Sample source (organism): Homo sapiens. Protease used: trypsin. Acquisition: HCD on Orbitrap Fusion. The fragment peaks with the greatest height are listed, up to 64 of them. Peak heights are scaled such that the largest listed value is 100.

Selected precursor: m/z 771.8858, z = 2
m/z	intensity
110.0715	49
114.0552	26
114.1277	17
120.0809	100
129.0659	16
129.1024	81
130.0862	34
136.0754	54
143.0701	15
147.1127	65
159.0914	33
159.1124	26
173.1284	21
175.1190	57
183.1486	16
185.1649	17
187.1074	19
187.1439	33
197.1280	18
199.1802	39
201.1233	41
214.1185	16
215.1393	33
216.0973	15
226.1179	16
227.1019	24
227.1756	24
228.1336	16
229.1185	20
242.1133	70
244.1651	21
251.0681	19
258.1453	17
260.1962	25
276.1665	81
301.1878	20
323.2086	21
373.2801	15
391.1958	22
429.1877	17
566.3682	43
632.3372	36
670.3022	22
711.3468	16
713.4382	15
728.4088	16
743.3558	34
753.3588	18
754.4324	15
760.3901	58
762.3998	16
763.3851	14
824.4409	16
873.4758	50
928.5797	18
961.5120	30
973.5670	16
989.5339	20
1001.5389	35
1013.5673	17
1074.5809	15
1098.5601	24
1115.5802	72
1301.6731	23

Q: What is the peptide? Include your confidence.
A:
  [Acetyl]-AQWNQLQQLDTR [99%]

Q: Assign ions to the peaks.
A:
b1: 114.0552
Imm-W: 159.0914
y1: 175.1190
a2: 214.1185
b2: 242.1133
y2: 276.1665
y3: 391.1958
internal QWN: 429.1877
y5: 632.3372
b5: 670.3022
y6: 760.3901
y7: 873.4758
y8: 1001.5389
y9-17: 1098.5601
y9: 1115.5802
y10: 1301.6731

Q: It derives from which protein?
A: Signal transducer and activator of transcription 3 (STAT3, P40763), residues 2 to 13.

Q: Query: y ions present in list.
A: y1, y2, y3, y5, y6, y7, y8, y9 and y10.